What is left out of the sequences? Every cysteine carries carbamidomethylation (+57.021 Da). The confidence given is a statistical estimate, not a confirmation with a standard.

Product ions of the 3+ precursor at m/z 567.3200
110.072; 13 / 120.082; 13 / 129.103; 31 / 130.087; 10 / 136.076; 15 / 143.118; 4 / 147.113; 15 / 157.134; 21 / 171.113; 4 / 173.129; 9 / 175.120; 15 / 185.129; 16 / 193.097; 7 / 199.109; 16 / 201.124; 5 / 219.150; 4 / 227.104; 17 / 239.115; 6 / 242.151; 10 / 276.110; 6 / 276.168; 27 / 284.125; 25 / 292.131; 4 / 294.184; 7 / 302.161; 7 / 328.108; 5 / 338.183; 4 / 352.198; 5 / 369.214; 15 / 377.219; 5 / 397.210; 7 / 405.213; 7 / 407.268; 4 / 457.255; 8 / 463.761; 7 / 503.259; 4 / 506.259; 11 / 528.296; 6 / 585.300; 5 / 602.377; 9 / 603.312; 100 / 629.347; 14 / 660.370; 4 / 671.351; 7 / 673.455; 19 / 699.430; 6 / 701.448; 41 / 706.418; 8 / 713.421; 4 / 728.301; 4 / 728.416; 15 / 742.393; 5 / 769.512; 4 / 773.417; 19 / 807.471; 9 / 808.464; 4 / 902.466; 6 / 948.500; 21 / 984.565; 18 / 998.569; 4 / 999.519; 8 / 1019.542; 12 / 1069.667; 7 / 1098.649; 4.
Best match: KRFVAVPEGIPTETR
Probability correct: 99%
Mods: none; Monoisotopic mass: 1698.9417 Da; Precursor error: -2.1 ppm; Intensity explained: 46%; Protein match: Leucine-rich repeat and immunoglobulin-like domain-containing nogo receptor-interacting protein 1 (LINGO1, Q96FE5); Residues: 60-74; Order taken from the database: K1-A5
Fragment matches:
120.082,imm(F)
175.120,y1
276.168,y2
284.125,internal PEG
302.161,y5^2
369.214,internal GIPT
397.210,internal AVPE
405.213,y3
506.259,y4
602.377,b5
603.312,y5
673.455,a6
701.448,b6
773.417,y7
902.466,y8
984.565,b9
999.519,y9

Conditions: Material from Homo sapiens was analysed. Enzyme used for proteolysis: trypsin. The method of fragmentation was HCD.